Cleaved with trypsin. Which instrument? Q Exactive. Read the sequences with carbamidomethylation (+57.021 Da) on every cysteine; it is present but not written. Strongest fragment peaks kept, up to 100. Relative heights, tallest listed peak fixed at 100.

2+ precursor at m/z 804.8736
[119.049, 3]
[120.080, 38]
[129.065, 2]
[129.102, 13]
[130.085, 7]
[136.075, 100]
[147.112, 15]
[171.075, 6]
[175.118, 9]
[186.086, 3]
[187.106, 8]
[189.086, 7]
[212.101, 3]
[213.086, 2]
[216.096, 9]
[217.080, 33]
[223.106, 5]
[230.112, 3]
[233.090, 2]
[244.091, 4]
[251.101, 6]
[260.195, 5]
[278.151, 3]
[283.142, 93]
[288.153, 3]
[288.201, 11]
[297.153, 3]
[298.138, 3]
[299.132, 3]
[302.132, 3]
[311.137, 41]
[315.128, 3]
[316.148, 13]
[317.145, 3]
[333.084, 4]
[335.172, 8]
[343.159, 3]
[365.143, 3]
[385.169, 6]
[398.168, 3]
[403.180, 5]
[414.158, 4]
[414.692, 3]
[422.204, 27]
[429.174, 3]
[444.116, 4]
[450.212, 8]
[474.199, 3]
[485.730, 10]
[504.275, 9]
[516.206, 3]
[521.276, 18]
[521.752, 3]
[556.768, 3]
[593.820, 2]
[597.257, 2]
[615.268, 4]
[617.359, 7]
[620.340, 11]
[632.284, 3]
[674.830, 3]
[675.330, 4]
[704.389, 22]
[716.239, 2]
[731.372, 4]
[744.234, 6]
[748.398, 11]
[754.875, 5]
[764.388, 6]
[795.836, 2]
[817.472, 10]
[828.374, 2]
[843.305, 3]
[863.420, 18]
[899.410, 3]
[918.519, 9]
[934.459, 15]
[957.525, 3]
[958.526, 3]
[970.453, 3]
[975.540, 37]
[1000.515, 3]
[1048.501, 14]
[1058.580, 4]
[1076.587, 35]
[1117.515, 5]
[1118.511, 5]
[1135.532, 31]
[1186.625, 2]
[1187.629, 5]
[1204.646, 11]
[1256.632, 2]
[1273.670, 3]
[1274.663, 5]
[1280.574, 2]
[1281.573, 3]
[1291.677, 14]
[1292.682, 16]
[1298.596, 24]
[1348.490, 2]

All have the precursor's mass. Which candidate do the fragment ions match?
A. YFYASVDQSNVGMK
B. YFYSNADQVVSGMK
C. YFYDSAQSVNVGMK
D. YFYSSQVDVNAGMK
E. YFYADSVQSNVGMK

Answer: B

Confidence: 0.99
Peak labels:
- 136.08: Y immonium
- 283.14: a2
- 311.14: b2
- 120.08: F immonium
- 1135.53: y11
- 422.20: y4
- 1298.60: y12
- 521.28: y5
- 863.42: y8
- 147.11: y1
- 934.46: y9
- 1048.50: y10
- 129.10: y1-H2O
- 748.40: y7
- 620.34: y6
- 216.10: internal-DQ-CO
- 335.17: y3
- 187.11: internal-VS
- 130.09: y1-NH3
- 251.10: internal-YS
- 1118.51: y11-NH3
- 1117.52: y11-H2O
- 223.11: internal-YS-CO
- 731.37: y7-NH3
- 244.09: internal-DQ
- 1281.57: y12-NH3
- 398.17: internal-FYS
- 343.16: internal-DQV
- 315.13: internal-ADQ
- 365.14: internal-YSN
- 474.20: b3
- 186.09: internal-NA
- 278.15: y2
- 233.09: internal-YS-H2O
- 1280.57: y12-H2O
Another precursor seems to contribute: TDVSQTGTLSLSELR (2+), giving y1 175.12, b2 217.08, y2 288.20, b3 316.15, b4 403.18, y4 504.28, y5 617.36, b6 632.28, y6 704.39, y7 817.47, y8 918.52, y9 975.54, y10 1076.59, y11 1204.65, y12 1291.68